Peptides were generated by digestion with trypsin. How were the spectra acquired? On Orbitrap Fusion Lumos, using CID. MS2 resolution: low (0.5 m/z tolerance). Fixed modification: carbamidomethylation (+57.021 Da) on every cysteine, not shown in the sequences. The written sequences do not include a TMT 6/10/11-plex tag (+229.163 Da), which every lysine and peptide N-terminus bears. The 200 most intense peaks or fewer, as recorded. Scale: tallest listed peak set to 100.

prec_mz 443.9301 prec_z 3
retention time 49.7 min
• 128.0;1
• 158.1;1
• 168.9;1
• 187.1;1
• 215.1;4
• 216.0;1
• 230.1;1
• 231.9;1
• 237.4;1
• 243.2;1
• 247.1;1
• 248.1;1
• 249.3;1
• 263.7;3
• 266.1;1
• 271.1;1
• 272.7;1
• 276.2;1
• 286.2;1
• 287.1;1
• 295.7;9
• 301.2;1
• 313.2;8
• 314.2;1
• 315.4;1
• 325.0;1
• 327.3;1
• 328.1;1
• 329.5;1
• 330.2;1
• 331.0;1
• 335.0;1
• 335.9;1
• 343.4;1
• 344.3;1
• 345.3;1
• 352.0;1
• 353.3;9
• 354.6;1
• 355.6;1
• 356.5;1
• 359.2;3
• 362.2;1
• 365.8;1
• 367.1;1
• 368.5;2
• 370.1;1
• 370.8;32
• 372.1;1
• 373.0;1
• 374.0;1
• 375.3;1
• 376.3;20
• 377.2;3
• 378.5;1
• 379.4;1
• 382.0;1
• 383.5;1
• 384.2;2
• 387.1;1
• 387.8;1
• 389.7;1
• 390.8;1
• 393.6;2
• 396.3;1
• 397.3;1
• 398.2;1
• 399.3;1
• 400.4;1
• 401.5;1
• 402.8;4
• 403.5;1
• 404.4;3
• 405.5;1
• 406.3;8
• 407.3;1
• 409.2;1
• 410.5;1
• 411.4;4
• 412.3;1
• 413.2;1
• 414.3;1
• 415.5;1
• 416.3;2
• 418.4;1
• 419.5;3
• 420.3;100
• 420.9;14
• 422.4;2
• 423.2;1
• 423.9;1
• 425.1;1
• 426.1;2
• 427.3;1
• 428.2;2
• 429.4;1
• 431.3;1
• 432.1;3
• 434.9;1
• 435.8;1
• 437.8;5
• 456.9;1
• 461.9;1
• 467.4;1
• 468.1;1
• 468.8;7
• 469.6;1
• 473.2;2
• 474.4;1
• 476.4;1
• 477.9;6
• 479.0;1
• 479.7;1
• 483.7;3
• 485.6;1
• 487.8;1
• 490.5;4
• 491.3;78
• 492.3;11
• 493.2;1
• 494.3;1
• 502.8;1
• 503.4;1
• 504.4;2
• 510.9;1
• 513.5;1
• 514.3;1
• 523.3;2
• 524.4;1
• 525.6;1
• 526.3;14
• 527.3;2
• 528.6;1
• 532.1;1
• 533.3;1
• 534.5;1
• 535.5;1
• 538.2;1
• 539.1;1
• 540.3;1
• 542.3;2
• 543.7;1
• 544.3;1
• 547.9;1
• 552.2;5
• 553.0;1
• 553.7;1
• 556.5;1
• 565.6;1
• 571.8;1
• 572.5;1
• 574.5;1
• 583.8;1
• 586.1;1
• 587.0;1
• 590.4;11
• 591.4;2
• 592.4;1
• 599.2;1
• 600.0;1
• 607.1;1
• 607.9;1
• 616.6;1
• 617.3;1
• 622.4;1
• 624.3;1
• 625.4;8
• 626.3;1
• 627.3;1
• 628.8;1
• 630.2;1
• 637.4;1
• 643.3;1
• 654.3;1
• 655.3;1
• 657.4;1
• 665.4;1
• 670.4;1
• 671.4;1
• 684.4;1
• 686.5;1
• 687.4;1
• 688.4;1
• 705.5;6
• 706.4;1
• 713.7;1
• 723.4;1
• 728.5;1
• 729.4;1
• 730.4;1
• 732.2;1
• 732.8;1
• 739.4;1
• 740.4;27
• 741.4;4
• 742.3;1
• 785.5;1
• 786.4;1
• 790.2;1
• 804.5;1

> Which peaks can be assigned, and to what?
376.3 [y1] | 491.3 [y2] | 590.4 [y3] | 295.7 [y3^2] | 705.5 [y4] | 353.3 [y4^2] | 402.8 [y5^2] | 526.3 [b3] | 625.4 [b4] | 313.2 [b4^2] | 740.4 [b5] | 370.8 [b5^2] | 420.3 [b6^2] | 477.9 [b7^2] | 411.4 [b6-H2O^2] | 468.8 [b7-H2O^2] | 377.2 [y1 iso1] | 492.3 [y2 iso1] | 527.3 [b3 iso1] | 591.4 [y3 iso1] | 626.3 [b4 iso1] | 706.4 [y4 iso1] | 741.4 [b5 iso1]

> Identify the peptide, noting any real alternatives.
APQVDVDK
Probability: 0.99

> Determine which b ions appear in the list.
b3, b4, b5, b6 and b7.

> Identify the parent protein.
Glycine--tRNA ligase (GARS1, P41250), residues 86 to 93.

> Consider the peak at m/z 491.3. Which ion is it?
The signal at m/z 491.3 corresponds to y2, namely the last 2 residues (DK), charge 1+.

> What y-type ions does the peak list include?
y1, y2, y3, y4 and y5.